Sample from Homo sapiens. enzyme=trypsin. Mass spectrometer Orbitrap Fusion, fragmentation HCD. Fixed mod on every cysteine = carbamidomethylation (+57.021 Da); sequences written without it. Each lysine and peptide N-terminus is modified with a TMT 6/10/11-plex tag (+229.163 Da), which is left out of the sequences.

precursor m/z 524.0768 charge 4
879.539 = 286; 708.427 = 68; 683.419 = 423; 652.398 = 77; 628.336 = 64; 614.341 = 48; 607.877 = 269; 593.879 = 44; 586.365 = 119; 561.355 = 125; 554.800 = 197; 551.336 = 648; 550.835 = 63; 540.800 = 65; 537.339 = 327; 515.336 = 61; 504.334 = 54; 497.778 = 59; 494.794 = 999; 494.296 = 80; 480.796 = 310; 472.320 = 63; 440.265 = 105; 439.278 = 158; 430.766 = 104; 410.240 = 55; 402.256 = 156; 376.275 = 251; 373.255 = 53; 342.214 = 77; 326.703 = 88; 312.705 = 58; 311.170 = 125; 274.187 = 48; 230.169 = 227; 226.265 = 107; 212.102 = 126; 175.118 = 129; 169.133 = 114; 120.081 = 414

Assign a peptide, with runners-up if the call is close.
TKDGQILPVPNVVVR
Reliability: 0.99

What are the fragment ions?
{"y1+": 175.118, "int. PN": 212.102, "cleaved tag": 230.169, "y2+": 274.187, "int. VPN": 311.170, "y6++": 342.214, "y3+": 373.255, "b3++": 402.256, "int. VPNV": 410.240, "b4++": 430.766, "y4+": 472.320, "b5++": 494.794, "b6++": 551.336, "y5+": 586.365, "b7++": 607.877, "y6+": 683.419, "y8+": 879.539}

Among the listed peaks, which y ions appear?
y1, y2, y3, y4, y5, y6 and y8.

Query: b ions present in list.
b3, b4, b5, b6 and b7.

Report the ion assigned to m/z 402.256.
m/z 402.256 is assigned as b3++, that is, the first 3 residues (TKD), charge 2+.